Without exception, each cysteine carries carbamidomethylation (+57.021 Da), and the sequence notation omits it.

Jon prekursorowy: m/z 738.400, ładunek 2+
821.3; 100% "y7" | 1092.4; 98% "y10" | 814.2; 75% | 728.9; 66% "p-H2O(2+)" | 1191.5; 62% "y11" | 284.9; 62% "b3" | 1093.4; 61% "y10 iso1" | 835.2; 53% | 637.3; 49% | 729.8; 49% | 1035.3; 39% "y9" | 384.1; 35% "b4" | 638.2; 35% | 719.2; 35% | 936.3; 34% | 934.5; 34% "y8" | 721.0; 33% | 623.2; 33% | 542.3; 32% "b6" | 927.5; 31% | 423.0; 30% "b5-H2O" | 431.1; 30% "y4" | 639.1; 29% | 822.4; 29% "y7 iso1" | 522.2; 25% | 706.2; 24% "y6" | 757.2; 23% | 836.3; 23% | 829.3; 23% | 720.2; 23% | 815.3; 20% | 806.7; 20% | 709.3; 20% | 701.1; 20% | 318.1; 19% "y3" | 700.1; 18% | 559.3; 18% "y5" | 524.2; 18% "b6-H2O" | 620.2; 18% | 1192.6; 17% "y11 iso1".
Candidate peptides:
  GQVVGTIDFQLNGK [0.99]
Elemental formula: C65H106N18O21; Calculated mass: 1474.7780 Da; Intensity explained: 53%; Backbone bonds with an ion: 9 of 13; From protein: D-alanyl-D-alanine carboxypeptidase DacC (dacC, P08506); Protein positions: 348-361; Observed mass: 1474.785 Da; Residues the ladder does not order: G1-V3, N12-K14

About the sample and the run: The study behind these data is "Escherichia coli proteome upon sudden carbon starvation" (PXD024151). In terms of species, the sample is from Escherichia coli. Recorded for this sample: material: cells. The protease here was trypsin. The spectra come from LTQ Orbitrap Elite, and fragmentation was by CID. Fragments were measured at unit resolution, so match them within 0.5 m/z.